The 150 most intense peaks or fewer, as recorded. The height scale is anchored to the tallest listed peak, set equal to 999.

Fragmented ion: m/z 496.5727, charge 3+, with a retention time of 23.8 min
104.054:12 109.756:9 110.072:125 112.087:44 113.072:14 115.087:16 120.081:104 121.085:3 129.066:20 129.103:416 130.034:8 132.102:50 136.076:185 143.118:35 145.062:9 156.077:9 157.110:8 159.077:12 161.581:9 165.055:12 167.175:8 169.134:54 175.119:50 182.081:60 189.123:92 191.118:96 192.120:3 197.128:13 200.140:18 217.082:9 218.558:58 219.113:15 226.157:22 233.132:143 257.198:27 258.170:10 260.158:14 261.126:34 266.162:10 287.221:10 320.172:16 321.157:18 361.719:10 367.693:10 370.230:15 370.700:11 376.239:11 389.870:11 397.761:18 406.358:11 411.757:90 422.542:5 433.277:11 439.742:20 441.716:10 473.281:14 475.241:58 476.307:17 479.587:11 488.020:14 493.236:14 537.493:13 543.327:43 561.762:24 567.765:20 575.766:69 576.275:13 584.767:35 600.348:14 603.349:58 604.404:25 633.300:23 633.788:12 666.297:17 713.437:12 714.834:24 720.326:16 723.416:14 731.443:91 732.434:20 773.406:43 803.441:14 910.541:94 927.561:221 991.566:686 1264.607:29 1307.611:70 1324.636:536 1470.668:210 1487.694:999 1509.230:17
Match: not identified
Neutral mass: 1486.696 Da

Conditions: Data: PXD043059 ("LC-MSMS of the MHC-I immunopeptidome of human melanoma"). Taxonomy: Homo sapiens. Conditions of this sample: extract: MHC class I immunoprecipitated peptides. The peptides were analyzed without enzymatic digestion. Mass spectrometer: orbitrap.